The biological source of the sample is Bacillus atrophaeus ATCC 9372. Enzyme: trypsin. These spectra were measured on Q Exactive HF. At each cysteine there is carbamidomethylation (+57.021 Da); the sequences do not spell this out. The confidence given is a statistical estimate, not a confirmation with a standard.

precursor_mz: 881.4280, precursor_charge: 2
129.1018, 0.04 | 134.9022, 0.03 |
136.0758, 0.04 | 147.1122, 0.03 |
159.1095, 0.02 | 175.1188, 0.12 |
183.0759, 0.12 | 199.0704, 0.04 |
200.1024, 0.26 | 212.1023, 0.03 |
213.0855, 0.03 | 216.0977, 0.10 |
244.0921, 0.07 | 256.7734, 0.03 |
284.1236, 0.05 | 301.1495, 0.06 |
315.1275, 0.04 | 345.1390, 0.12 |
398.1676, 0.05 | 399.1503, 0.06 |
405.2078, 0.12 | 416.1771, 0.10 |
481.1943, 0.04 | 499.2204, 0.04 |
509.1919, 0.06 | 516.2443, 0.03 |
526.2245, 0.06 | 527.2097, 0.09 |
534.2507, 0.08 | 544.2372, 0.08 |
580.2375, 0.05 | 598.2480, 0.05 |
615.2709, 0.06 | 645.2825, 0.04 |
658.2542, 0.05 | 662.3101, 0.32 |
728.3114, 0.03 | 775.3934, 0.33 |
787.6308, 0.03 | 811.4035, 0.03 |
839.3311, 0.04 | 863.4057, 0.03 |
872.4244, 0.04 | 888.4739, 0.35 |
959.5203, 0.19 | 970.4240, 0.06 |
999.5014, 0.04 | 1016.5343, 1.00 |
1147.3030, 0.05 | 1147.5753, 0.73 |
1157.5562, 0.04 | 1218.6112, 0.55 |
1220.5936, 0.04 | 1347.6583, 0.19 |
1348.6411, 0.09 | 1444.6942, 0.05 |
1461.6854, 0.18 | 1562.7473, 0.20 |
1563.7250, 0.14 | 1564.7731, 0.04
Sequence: AQTNEAMGALIQETER
Match confidence: 99%
PTMs: none
Formula: C71H120N22O28S
Theoretical neutral mass: 1760.8363 Da
Precursor error: +2.9 ppm
Intensity explained: 83%
Bonds covered: 13 of 15
From protein: Amidohydrolase amhX (BATR1942_20150, A0ABM5M4H0)
Location: 244-259
Species: Bacillus atrophaeus
Peak labels: y_1 = 175.1188, b_2-NH3 = 183.0759, b_2 = 200.1024, TN internal = 216.0977, NE internal = 244.0921, b_3-NH3 = 284.1236, b_3 = 301.1495, NEA internal = 315.1275, TNE internal = 345.1390, b_4-NH3 = 398.1676, y_3 = 405.2078, TNEA internal = 416.1771, y_4-H2O = 516.2443, b_5-H2O = 526.2245, b_5-NH3 = 527.2097, y_4 = 534.2507, b_5 = 544.2372, b_6-NH3 = 598.2480, b_6 = 615.2709, y_5-NH3 = 645.2825, y_5 = 662.3101, y_6 = 775.3934, precursor-H2O 2+ = 872.4244, y_7 = 888.4739, y_8 = 959.5203, b_10-NH3 = 970.4240, y_9-NH3 = 999.5014, y_9 = 1016.5343, y_10 = 1147.5753, y_11 = 1218.6112, y_12 = 1347.6583, y_13 = 1461.6854, y_14 = 1562.7473